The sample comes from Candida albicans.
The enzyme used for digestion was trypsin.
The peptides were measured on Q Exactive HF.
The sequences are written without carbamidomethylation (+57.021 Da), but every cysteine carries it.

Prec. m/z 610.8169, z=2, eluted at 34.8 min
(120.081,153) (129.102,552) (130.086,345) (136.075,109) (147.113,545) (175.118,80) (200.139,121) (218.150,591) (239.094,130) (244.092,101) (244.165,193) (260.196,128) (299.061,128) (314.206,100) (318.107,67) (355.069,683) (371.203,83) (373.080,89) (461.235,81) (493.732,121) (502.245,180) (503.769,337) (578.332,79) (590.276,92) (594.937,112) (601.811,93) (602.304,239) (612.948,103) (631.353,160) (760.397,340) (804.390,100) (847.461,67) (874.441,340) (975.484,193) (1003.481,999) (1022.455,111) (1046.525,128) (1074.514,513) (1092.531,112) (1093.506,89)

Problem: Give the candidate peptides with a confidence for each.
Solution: VDRFLENEAK (0.99)

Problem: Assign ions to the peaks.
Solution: 147.113 [y1] | 218.150 [y2] | 461.235 [y4] | 590.276 [y5] | 503.769 [y8^2] | 371.203 [b3] | 631.353 [b5] | 760.397 [b6] | 874.441 [b7] | 1003.481 [b8] | 502.245 [b8^2] | 1074.514 [b9] | 129.102 [y1-H2O] | 130.086 [y1-NH3] | 200.139 [y2-H2O] | 493.732 [b8-NH3^2] | 975.484 [a8] | 1046.525 [a9] | 601.811 [prec-H2O^2] | 602.304 [prec-NH3^2] | 244.092 [internal-EN] | 120.081 [imm. F]